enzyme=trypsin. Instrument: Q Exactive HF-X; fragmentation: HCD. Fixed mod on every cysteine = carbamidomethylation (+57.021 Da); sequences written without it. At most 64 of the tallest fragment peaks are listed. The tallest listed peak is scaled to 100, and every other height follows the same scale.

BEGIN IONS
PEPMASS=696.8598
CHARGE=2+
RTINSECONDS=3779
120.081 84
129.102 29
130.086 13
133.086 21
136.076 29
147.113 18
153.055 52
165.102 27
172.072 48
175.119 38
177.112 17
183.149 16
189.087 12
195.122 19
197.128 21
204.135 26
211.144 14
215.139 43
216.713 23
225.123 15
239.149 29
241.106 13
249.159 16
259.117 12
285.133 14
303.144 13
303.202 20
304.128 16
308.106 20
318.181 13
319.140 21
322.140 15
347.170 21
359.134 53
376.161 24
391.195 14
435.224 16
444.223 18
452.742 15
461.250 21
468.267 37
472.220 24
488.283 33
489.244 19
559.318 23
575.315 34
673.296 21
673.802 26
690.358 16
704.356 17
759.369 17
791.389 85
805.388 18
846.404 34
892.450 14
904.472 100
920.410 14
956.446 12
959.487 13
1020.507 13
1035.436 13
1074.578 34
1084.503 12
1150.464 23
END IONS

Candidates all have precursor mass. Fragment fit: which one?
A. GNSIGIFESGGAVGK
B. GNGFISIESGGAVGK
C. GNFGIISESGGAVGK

Chosen: C (GNFGIISESGGAVGK).

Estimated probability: 0.99
Interpreted peaks: 904.47 y10, 791.39 y9, 120.08 imm. F, 359.13 b4-NH3, 172.07 b2, 1074.58 y12, 575.32 y7, 488.28 y6, 129.10 y1-H2O, 204.14 y2, 376.16 b4, 472.22 b5-NH3, 461.25 a5, 319.14 b3, 303.20 y3, 489.24 b5, 444.22 y10-NH3²⁺, 147.11 y1, 704.36 y8, 452.74 y10²⁺, 318.18 internal FGI, 130.09 y1-NH3